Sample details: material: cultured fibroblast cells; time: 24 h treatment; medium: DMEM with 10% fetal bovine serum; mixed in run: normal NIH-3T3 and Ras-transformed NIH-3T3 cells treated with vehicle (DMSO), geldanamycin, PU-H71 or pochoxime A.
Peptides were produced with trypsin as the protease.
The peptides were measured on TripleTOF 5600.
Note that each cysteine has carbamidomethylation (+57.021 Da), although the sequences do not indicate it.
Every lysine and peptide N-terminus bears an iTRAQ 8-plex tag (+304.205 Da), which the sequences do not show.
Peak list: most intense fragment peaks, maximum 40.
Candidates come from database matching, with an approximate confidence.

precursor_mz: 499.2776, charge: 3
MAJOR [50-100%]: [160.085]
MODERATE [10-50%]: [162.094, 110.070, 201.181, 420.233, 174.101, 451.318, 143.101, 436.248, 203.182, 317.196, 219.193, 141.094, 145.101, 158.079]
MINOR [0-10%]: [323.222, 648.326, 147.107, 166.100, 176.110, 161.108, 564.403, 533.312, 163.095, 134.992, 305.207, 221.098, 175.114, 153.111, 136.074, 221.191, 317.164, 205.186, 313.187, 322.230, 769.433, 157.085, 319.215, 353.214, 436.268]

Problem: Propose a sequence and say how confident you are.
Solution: MPDM[Oxidation]HIK
Probability correct: 0.99

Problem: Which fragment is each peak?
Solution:
110.070,imm. H
436.248,b_1
451.318,y_1
533.312,b_2
564.403,y_2
648.326,b_3

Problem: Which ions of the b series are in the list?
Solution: b1, b2 and b3.